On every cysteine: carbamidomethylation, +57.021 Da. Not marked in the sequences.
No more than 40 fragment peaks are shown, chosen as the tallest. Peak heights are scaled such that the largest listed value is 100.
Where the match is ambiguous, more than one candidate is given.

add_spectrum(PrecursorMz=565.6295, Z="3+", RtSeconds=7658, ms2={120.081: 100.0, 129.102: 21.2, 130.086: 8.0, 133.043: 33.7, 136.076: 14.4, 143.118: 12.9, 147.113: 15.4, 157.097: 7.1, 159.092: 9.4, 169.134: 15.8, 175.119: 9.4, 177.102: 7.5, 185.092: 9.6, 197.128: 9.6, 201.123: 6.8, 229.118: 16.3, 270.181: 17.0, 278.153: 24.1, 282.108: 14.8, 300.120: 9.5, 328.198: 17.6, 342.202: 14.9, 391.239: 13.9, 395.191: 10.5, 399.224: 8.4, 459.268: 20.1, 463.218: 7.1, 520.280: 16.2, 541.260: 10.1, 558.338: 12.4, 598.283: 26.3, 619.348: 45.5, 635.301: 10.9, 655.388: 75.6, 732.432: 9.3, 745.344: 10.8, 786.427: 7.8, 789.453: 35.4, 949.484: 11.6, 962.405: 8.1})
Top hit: IAYEVWFMPVVNAR
Confidence in the match: 90%
Modified residues: none
Elemental formula: C81H119N19O19S
Calculated mass: 1693.8650 Da
Mass error: +1.0 ppm
Source protein: Uncharacterized protein (NEMVEDRAFT_v1g243880, A7SA31)
Residues: 25-38
Taxon: Nematostella vectensis
Observed mass: 1693.867 Da
Order taken from the database: I1-F7, V11-A13
Explained peaks: 120.08 immonium F | 136.08 immonium Y | 159.09 immonium W | 175.12 y1 | 328.20 y6^2 | 459.27 y4 | 463.22 internal AYEV | 558.34 y5 | 655.39 y6 | 786.43 y7

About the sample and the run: The sample was sourced from Nematostella vectensis. The proteins had been digested by trypsin. The spectra come from Q Exactive, and fragmentation was by HCD.